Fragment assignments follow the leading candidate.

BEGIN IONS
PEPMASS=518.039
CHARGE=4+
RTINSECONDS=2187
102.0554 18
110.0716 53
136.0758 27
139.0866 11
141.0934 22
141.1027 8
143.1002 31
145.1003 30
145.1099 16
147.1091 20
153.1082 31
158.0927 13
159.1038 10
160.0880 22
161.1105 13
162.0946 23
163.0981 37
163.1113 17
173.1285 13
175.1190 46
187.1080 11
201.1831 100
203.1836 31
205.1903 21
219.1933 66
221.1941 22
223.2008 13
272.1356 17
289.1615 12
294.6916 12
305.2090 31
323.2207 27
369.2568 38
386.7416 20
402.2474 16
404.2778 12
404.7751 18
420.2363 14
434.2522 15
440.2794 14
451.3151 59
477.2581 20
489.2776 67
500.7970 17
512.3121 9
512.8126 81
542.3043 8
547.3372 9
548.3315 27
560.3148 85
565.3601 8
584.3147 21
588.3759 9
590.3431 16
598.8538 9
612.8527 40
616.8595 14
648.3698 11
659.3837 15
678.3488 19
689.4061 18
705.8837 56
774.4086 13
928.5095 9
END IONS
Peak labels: 560.3148: y5; 512.8126: b4^2; 489.2776: y4; 705.8837: b8^2; 175.1190: y1; 612.8527: b6^2; 369.2568: b1^2; 305.2090: cleaved tag; 548.3315: b5^2; 102.0554: imm E; 404.7751: b2^2; 272.1356: y2-NH3; 402.2474: y3; 659.3837: y6; 774.4086: y7; 158.0927: y1-NH3; 289.1615: y2; 648.3698: b7^2; 542.3043: y5-H2O
Assignment: [iTRAQ8plex]-K[iTRAQ8plex]ATDAEADVASLNR
Certainty: confident, 99%
Mods: an iTRAQ 8-plex tag on the N-terminus and an iTRAQ 8-plex tag on K1
Explained intensity: 38%
Bond coverage: 12 of 13
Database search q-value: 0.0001
Observed mass: 2068.127 Da
Stretches of unproven order: T3-D4

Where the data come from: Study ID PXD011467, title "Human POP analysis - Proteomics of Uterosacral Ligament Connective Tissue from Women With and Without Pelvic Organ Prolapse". The sample was prepared from Homo sapiens. Sample details: material: uterosacral ligament connective tissue. Enzyme: trypsin. The instrument was Q Exactive.